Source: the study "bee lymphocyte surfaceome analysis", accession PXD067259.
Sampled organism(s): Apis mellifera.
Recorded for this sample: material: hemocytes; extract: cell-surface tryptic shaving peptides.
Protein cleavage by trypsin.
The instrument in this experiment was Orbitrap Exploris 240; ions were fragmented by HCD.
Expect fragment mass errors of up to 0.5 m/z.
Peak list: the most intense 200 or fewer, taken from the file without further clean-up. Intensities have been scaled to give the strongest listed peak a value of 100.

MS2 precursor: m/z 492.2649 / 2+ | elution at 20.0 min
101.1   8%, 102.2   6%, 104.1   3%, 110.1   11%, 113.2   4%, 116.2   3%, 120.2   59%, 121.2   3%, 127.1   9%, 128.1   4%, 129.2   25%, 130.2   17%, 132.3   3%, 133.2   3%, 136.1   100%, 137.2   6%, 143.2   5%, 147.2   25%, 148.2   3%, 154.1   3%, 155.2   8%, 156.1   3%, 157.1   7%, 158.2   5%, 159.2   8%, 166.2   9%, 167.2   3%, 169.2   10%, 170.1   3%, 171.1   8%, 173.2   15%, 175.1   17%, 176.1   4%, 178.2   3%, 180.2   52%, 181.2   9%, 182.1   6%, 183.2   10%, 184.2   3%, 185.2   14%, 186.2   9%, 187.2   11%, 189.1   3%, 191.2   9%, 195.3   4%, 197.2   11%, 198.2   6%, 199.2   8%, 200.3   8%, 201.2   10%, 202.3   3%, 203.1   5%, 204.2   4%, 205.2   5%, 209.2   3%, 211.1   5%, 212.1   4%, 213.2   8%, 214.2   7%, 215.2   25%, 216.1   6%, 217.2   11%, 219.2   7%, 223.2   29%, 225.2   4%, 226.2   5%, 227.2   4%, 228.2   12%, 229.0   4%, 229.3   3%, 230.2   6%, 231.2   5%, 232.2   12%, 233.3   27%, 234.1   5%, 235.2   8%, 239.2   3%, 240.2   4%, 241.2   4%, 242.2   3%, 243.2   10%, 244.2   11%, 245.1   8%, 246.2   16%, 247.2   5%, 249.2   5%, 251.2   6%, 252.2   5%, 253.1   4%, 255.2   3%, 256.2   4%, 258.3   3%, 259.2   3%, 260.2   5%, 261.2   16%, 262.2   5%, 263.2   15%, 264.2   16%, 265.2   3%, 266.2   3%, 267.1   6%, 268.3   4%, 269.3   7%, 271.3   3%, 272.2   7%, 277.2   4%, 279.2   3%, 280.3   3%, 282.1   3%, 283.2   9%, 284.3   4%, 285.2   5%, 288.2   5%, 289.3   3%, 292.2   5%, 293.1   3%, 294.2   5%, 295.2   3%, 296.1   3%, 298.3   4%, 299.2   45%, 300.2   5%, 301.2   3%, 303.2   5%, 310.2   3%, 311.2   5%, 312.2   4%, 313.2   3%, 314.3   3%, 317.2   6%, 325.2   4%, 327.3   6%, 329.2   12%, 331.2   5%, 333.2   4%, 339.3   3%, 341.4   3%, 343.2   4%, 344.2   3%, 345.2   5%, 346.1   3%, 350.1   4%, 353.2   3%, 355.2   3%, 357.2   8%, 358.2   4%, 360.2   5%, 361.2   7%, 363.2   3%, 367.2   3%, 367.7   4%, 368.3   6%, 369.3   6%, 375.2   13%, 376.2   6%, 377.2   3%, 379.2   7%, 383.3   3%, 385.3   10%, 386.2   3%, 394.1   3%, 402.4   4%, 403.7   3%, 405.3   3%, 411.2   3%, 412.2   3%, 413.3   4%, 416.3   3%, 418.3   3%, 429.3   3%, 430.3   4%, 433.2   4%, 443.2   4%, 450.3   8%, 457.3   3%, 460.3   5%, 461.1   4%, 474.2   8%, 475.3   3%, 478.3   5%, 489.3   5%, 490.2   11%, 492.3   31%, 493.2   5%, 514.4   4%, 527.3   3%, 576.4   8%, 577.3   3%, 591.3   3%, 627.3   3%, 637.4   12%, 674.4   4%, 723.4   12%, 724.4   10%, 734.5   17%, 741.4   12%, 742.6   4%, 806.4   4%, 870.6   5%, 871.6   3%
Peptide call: LM(+15.99)FSSGVVK (near certain)
Modifications: oxidation on M2; Elemental formula: C44H74N10O13S; Calculated monoisotopic mass: 982.5158 Da; Explained intensity: 15%; Bonds covered: 4 of 8; Protein's organism: Apis mellifera; Measured neutral mass: 982.515 Da; Residues whose order the peaks leave open: L1-M2, S4-V7
Peak identities: 120.2 Imm-F, 129.2 y1-H2O, 147.2 y1, 228.2 y2-H2O, 233.3 a2, 243.2 b2-H2O, 246.2 y2, 261.2 b2, 385.3 y4-NH3, 386.2 y4-NH3 isotope, 576.4 y6, 577.3 y6 isotope, 723.4 y7